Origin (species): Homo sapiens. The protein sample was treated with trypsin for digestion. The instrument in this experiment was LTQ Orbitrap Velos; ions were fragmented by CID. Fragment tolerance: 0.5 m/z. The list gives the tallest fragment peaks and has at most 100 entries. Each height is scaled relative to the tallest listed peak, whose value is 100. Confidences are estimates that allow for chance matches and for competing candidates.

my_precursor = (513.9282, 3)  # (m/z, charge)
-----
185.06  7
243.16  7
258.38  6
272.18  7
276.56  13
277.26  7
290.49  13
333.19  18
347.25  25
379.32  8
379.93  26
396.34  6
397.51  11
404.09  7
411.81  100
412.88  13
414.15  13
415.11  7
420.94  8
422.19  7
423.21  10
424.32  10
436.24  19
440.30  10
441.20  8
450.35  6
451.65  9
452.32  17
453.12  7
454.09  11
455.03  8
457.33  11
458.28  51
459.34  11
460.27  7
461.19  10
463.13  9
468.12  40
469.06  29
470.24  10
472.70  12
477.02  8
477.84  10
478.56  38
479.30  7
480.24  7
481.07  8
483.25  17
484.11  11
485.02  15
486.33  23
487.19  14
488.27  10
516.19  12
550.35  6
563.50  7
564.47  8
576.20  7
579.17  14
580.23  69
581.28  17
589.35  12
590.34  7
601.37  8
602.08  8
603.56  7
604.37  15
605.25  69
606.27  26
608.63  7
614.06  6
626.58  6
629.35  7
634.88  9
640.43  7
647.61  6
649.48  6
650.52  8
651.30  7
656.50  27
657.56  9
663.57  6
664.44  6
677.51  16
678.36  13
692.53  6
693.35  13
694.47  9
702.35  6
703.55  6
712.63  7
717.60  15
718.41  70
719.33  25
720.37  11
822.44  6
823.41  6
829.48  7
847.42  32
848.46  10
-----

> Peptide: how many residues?
11 residues.

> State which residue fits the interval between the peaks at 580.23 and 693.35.
A difference of 113.12 is observed; it matches leucine or isoleucine (L/I), residue mass 113.08.

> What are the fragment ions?
185.06 y(1)+ +R(+10.01) | 272.18 y(2)+ +S | 458.28 y(3)+ +W | 605.25 y(4)+ +F | 718.41 y(5)+ +L | 847.42 y(6)+ +E | 580.23 b(4)+ | 693.35 b(5)+ +L | 347.25 b(5)++ | 822.44 b(6)+ +E | 411.81 b(6)++ | 468.12 b(7)++ +L | 634.88 b(9)++ +FW | 459.34 y(3)+ 13C | 581.28 b(4)+ 13C | 606.27 y(4)+ 13C | 719.33 y(5)+ 13C | 848.46 y(6)+ 13C

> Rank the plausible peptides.
M(+15.99)R(+10.01)EHLELFWSR(+10.01) (confidence 99%)